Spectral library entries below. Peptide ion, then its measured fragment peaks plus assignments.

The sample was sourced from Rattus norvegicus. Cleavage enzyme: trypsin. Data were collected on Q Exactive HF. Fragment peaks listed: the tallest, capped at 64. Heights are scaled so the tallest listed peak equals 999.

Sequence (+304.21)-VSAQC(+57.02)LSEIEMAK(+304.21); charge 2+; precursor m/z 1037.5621
138.055: 28,
179.170: 12,
204.087: 18,
230.170: 66,
232.177: 21,
233.180: 58,
305.214: 78 "whole tag",
323.225: 11,
376.288: 80 "a(1)",
388.288: 17,
404.283: 208 "b(1)",
451.320: 171 "y(1)",
491.315: 80 "b(2)",
522.357: 127 "y(2)",
534.357: 18 "a(3)",
544.341: 15 "b(3)-H2O",
562.352: 78 "b(3)",
579.378: 13,
653.398: 136 "y(3)",
662.416: 21 "a(4)",
690.410: 121 "b(4)",
759.432: 21,
764.430: 19 "y(4)-H2O",
782.440: 162 "y(4)",
822.446: 39 "a(5)",
850.441: 132 "b(5)",
872.516: 24,
889.411: 14,
895.524: 101 "y(5)",
935.529: 26 "a(6)",
963.525: 122 "b(6)",
1006.556: 16 "y(6)-H2O",
1018.456: 18,
1022.559: 15 "a(7)",
1024.567: 62 "y(6)",
1028.557: 67 "parent-H2O²⁺",
1032.546: 30 "b(7)-H2O",
1050.557: 81 "b(7)",
1093.589: 11 "y(7)-H2O",
1111.599: 140 "y(7)",
1151.606: 27 "a(8)",
1161.588: 53 "b(8)-H2O",
1179.600: 179 "b(8)",
1224.682: 53 "y(8)",
1264.694: 16 "a(9)",
1292.685: 126 "b(9)",
1384.714: 81 "y(9)",
1421.728: 161 "b(10)",
1495.745: 16 "y(10)-NH3",
1509.702: 16,
1512.774: 36 "y(10)",
1552.767: 76 "b(11)",
1583.812: 34 "y(11)",
1623.806: 65 "b(12)",
1670.841: 103 "y(12)",
1769.911: 33,
1841.944: 26,
1844.955: 31,
1894.963: 42,
1898.976: 49,
1912.980: 294,
1916.993: 311,
2056.092: 44,
2073.114: 999
How sure: secure, 99%

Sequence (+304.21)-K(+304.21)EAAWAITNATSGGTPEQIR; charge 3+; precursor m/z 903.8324
175.119: 76 "y(1)",
230.170: 42,
233.180: 26,
355.161: 30 "internal PEQ",
416.261: 58 "y(3)",
625.330: 51 "y(5)-NH3",
642.357: 148 "y(5)",
737.516: 40 "b(1)",
743.404: 28 "y(6)",
800.425: 63 "y(7)",
835.464: 27,
848.498: 39,
857.447: 184 "y(8)",
866.558: 76 "b(2)",
937.596: 130 "b(3)",
944.479: 283 "y(9)",
980.638: 56 "a(4)",
1001.499: 27,
1008.633: 345 "b(4)",
1027.511: 25 "y(10)-H2O",
1034.576: 124 "b(15)²⁺",
1045.527: 353 "y(10)",
1105.613: 69,
1108.624: 85,
1116.564: 214 "y(11)",
1166.717: 195 "a(5)",
1194.712: 500 "b(5)",
1213.583: 34 "y(12)-NH3",
1218.698: 54,
1221.712: 37,
1230.607: 261 "y(12)",
1237.754: 77 "a(6)",
1265.749: 999 "b(6)",
1287.627: 35,
1314.633: 40 "y(13)-NH3",
1319.747: 33,
1331.654: 443 "y(13)",
1350.839: 65 "a(7)",
1378.834: 452 "b(7)",
1435.867: 39,
1444.738: 157 "y(14)",
1461.871: 123 "b(8)-H2O",
1479.881: 212 "b(8)",
1515.775: 138 "y(15)",
1565.928: 26 "a(9)",
1575.912: 78 "b(9)-H2O",
1593.923: 181 "b(9)",
1664.960: 174 "b(10)",
1701.853: 65 "y(16)",
1747.993: 38 "b(11)-H2O",
1766.011: 43 "b(11)",
1772.891: 33 "y(17)",
1843.928: 28 "y(18)",
1864.008: 100,
2163.130: 65,
2518.317: 26,
2531.321: 80,
2534.330: 135,
2549.345: 489,
2553.357: 319,
2577.340: 38,
2674.444: 30,
2691.456: 201,
2709.478: 355 "parent"
How sure: secure, 99%